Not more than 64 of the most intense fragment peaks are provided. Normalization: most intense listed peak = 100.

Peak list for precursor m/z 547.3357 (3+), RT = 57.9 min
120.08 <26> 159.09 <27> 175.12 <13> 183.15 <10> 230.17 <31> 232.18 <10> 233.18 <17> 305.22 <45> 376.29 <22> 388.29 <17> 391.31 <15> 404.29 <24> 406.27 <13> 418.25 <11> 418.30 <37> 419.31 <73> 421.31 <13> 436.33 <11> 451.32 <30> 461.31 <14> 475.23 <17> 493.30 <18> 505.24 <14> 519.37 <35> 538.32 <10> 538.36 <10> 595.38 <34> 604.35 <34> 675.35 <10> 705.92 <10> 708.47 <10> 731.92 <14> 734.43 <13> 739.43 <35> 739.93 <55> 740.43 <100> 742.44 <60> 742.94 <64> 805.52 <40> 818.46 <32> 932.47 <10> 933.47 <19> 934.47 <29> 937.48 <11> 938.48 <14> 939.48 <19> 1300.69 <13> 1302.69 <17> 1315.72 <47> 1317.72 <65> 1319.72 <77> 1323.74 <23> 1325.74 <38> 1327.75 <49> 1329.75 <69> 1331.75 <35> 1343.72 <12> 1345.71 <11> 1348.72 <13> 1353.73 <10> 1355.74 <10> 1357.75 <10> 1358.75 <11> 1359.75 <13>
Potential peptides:
1. [TMTpro]-TSWRPLGSK[TMTpro] - 90%
PTMs: a TMTpro tag on the N-terminus and a TMTpro tag on K9; Molecular formula: C62[13C]14H124N16[15N]4O19; Bonds covered: 7 of 8; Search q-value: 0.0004; Protein's organism: Mus musculus; Observed mass: 1638.985 Da; Residues the ladder does not order: W3-R4
Explained peaks: immonium W (159.09), cleaved tag (305.22), b1 (406.27), b4 2+ (418.25), y1 (451.32), b2 (493.30), y2 (538.36), y3 (595.38), y4 (708.47), y5 (805.52), b4-NH3 (818.46)

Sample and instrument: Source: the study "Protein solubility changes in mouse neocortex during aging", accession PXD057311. Sample origin: Mus musculus. The proteins underwent trypsin digestion. The spectra come from Orbitrap Exploris 480, and fragmentation was by HCD.